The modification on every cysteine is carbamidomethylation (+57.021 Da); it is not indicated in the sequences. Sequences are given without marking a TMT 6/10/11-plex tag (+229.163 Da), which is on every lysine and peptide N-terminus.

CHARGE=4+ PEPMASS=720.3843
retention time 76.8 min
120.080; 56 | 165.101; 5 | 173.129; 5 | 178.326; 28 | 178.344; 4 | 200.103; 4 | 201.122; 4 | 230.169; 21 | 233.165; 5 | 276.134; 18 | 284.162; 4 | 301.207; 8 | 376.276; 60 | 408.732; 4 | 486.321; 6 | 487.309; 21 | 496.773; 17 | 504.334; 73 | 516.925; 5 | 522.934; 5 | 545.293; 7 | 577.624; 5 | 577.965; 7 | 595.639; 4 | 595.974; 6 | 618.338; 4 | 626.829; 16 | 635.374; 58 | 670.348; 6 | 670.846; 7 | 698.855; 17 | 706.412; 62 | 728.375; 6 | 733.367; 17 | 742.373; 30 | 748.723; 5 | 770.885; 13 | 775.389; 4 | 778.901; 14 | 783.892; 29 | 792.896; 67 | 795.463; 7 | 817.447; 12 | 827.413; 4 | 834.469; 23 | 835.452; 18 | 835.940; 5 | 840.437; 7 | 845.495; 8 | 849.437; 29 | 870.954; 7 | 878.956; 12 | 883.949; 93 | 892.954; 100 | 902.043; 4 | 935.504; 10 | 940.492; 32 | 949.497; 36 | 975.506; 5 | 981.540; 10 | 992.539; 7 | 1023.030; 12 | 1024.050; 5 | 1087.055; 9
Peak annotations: 376.276 [y1 +K], 504.334 [y2 +Q], 635.374 [y3 +M], 706.412 [y4 +A], 834.469 [y5 +Q], 981.540 [y6 +F], 301.207 [b1 +A], 992.539 [b7], 496.773 [b7^2], 545.293 [b8^2 +P], 626.829 [b9^2 +Y], 670.348 [b10^2 +S], 698.855 [b11^2 +G], 742.373 [b12^2 +S], 792.896 [b13^2 +T], 849.437 [b14^2 +I], 892.954 [b15^2 +S], 949.497 [b16^2 +L], 1023.030 [b17^2 +F], 1087.055 [b18^2 +Q], 486.321 [y2-18], 487.309 [y2-17], 817.447 [y5-17], 975.506 [b7-17], 733.367 [b12-18^2], 783.892 [b13-18^2], 840.437 [b14-18^2], 883.949 [b15-18^2], 940.492 [b16-18^2], 173.129 [internal VT-28], 200.103 [internal QA], 201.122 [internal VT], 276.134 [internal FQ], 120.080 [imm(F)], 230.169 [tag ion], 670.846 [b10^2 M+1]
Best candidate: AVTGYRDPYSGSTISLFQAMQK
Match confidence: firm
Mods: only the fixed ones
Theoretical neutral mass: 2877.5101 Da
Backbone bonds with an ion: 16 of 21
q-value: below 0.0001
Protein match: Plectin (PLEC, Q15149)
Location: 3569-3590
Protein's organism: Homo sapiens

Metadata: The biological source of the sample is Homo sapiens. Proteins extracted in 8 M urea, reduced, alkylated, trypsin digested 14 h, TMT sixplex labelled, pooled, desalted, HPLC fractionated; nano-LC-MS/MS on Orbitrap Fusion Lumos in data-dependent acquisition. Sample conditions: material: cultured cells. Proteins were subjected to digestion with trypsin. How were the spectra acquired? On Orbitrap Fusion Lumos, using HCD.